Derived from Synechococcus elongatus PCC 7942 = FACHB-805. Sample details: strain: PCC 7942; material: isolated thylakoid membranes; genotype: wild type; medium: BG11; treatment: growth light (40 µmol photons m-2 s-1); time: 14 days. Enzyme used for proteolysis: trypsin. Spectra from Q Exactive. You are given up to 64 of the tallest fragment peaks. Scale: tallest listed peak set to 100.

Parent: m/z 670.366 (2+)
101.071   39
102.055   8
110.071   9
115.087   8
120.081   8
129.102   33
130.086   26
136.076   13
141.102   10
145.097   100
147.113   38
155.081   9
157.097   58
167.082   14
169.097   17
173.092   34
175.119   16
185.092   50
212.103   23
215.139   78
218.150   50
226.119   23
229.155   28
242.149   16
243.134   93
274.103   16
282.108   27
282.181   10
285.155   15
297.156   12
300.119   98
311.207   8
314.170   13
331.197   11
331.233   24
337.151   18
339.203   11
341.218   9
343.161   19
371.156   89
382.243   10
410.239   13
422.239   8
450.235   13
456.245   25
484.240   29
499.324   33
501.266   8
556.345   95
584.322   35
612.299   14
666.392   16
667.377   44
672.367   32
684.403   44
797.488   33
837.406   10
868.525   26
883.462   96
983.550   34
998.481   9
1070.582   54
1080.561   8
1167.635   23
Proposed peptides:
1. TAPSDALQGPALAK, probability 99%
Modifications: none | Intensity explained: 58% | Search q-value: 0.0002 | Protein match: Periplasmic binding protein of ABC transporter for natural amino acids (Synpcc7942_1861, Q31M28) | Location: 155-168 | Species: Synechococcus elongatus | Order taken from the database: T1-A2, P10-A11
Peak annotations:
y(1)+: 147.113
y(2)+: 218.150
y(3)+: 331.233
y(5)+: 499.324
y(6)+: 556.345
y(7)+: 684.403
y(8)+: 797.488
y(9)+: 868.525
y(10)+: 983.550
y(11)+: 1070.582
y(12)+: 1167.635
y(12)++: 584.322
b(2)+: 173.092
y(1)-H2O+: 129.102
y(1)-NH3+: 130.086
y(7)-NH3+: 667.377
b(2)-H2O+: 155.081
a(2)+: 145.097
a(3)+: 242.149
internal GPA: 226.119
internal SDA: 274.103
internal PSD-H2O: 282.108
internal PAL: 282.181
internal PSD: 300.119
internal GPAL: 339.203
internal APSD: 371.156
internal PSDAL: 484.240
internal PSDALQ: 612.299
Imm-Q: 101.071